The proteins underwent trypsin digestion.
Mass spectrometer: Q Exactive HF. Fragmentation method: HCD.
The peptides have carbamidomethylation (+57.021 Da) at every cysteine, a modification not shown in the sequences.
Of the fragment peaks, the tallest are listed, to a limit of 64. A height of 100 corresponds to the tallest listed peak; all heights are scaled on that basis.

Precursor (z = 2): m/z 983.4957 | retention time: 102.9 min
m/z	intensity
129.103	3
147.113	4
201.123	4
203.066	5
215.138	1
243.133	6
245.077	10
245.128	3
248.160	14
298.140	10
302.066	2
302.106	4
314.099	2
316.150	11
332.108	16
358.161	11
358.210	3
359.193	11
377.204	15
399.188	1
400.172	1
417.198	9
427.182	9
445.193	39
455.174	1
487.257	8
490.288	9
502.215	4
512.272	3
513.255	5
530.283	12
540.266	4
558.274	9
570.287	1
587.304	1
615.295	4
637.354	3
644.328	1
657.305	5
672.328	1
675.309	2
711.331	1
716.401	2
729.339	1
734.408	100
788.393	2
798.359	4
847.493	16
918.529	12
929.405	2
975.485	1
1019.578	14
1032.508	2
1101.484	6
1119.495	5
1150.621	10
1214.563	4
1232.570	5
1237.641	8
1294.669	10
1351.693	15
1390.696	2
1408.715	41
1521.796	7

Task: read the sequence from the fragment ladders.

From precursor m/z 983.4957 and charge 2+, the neutral mass comes to 1964.977 Da.

y-ion series, C-terminus onward, starting at 19.018 (water plus a proton):
y1 147.113: +128.095 = K
y2 248.160: +101.047 = T
y3 377.204: +129.044 = E
y4 490.288: +113.084 = L/I
y5 637.354: +147.066 = F
y6 734.408: +97.054 = P
y7 847.493: +113.085 = L/I
y8 918.529: +71.036 = A
y9 1019.578: +101.049 = T
y10 1150.621: +131.043 = M
y11 1237.641: +87.020 = S
y12 1294.669: +57.028 = G
y13 1351.693: +57.024 = G
y14 1408.715: +57.022 = G
y15 1521.796: +113.081 = L/I
MH+ exceeds the last y ion by 444.19, corresponding to an open gap

b fragments, read from the N-terminus, starting with one proton (1.007):
b2 201.123: +200.116 = a gap that may be L/I + S, or T + V (this step gives no order)
b3 316.150: +115.027 = D
b4 445.193: +129.043 = E
b5 558.274: +113.081 = L/I
b6 615.295: +57.021 = G
b(n) 729.339: +114.044 = maybe N, or G + G
b(n) 1119.495: +390.156 = an open gap
b(n) 1232.570: +113.075 = L/I

Result: [200.116]DELGGGSMTALPFLETK, incomplete where a mass is shown. Mass does not tell L from I, so L stands for either.

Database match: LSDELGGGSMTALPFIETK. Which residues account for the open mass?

Gap 200.116 -> LS (200.116)
Whole peptide: calculated 1964.976 Da, measured 1964.977.

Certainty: 0.99
Peak assignments: 734.408: y6; 1408.715: y14; 445.193: b4; 847.493: y7; 332.108: internal SDE; 377.204: y3; 1351.693: y13; 1019.578: y9; 248.160: y2; 530.283: a5; 918.529: y8; 316.150: b3; 359.193: y3-H2O; 358.161: internal DEL; 245.077: internal DE; 1150.621: y10; 298.140: b3-H2O; 1294.669: y12; 417.198: a4; 490.288: y4; 558.274: b5; 427.182: b4-H2O; 1237.641: y11; 487.257: internal PFIE; 1521.796: y15; 243.133: internal EL; 1101.484: b12-H2O; 1119.495: b12; 1232.570: b13; 203.066: internal SD; 147.113: y1; 1214.563: b13-H2O; 615.295: b6; 540.266: b5-H2O; 201.123: b2; 798.359: b9-H2O; 245.128: internal PF; 637.354: y5; 129.103: y1-H2O; 358.210: internal LPF; 1390.696: y14-H2O; 716.401: y6-H2O; 314.099: internal SDE-H2O; 929.405: b10-H2O; 729.339: b8; 711.331: b8-H2O; 587.304: a6; 215.138: internal EL-CO